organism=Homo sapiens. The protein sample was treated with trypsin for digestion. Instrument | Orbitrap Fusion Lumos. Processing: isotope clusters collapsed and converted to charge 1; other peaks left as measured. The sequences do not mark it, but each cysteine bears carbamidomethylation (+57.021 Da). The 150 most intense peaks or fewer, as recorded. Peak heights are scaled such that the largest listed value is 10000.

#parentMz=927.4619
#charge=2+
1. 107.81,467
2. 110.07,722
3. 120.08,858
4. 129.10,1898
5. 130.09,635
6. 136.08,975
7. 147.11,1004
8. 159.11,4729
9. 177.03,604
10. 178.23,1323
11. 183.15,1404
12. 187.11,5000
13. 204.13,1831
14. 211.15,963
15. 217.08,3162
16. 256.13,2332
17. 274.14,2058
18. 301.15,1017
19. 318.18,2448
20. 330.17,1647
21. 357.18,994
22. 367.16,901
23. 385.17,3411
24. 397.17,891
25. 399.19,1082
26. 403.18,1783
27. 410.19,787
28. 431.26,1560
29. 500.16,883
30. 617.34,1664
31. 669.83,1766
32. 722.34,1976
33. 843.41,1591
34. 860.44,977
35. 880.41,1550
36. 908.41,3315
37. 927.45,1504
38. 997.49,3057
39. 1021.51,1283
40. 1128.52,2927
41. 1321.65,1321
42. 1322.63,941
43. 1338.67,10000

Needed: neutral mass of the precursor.
1852.909 Da, where the mass equals 2 times (m/z − 1.00728).

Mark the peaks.
- y1+, 147.11
- y2+, 204.13
- y3+, 318.18
- y4+, 431.26
- y5+, 617.34
- y7+, 860.44
- y8+, 997.49
- y9+, 1128.52
- y11+, 1338.67
- y11++, 669.83
- b2+, 187.11
- b3+, 274.14
- b4+, 403.18
- y1-H2O+, 129.10
- y1-NH3+, 130.09
- y3-NH3+, 301.15
- y7-NH3+, 843.41
- y11-NH3+, 1321.65
- b3-H2O+, 256.13
- b4-H2O+, 385.17
- a2+, 159.11
- internal LP-CO, 183.15
- internal LP, 211.15
- internal SE, 217.08
- internal SEL, 330.17
- internal MHQ, 397.17
- imm. H, 110.07

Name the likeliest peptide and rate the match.
SVSELPIMHQDWLNGK
Estimated confidence: 0.99

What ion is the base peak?
The peak at m/z 1338.67 is assigned to y11+, which represents the last 11 residues (PIMHQDWLNGK), charge 1+.

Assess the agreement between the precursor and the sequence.
Theoretical m/z 927.4644; mass error -2.7 ppm.